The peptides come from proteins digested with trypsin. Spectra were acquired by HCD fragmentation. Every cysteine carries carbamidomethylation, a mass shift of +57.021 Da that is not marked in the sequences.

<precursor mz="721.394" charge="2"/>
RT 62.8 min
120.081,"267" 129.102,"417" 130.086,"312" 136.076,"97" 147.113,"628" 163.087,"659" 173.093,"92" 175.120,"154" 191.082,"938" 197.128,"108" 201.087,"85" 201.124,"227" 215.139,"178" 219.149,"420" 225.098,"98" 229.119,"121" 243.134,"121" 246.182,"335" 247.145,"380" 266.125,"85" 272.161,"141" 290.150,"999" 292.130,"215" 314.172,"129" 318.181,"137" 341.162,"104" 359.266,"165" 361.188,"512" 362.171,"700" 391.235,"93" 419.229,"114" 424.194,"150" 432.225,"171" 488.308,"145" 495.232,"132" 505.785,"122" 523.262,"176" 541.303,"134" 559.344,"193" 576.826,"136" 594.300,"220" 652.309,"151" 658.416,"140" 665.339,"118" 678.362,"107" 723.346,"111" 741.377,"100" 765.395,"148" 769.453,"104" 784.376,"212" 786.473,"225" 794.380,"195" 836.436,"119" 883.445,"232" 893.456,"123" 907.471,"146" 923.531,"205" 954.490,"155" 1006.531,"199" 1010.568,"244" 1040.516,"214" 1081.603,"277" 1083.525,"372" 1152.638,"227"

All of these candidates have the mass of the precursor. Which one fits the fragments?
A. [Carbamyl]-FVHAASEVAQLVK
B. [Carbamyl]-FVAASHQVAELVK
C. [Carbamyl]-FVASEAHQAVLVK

B = [Carbamyl]-FVAASHQVAELVK.

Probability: 99%
Marked peaks:
- 120.081: imm. F
- 129.102: y1-H2O
- 130.086: y1-NH3
- 147.113: y1
- 163.087: a1
- 173.093: int AE-CO
- 191.082: b1
- 201.087: int AE
- 215.139: int EL-CO
- 225.098: int SH
- 243.134: int EL
- 246.182: y2
- 266.125: int HQ
- 290.150: b2
- 314.172: int AEL
- 359.266: y3
- 361.188: b3
- 424.194: int ASHQ
- 432.225: b4
- 488.308: y4
- 505.785: y9²⁺
- 541.303: y10²⁺
- 559.344: y5
- 576.826: y11²⁺
- 658.416: y6
- 769.453: y7-NH3
- 784.376: b7
- 786.473: y7
- 883.445: b8
- 923.531: y8
- 954.490: b9
- 1010.568: y9
- 1081.603: y10
- 1083.525: b10
- 1152.638: y11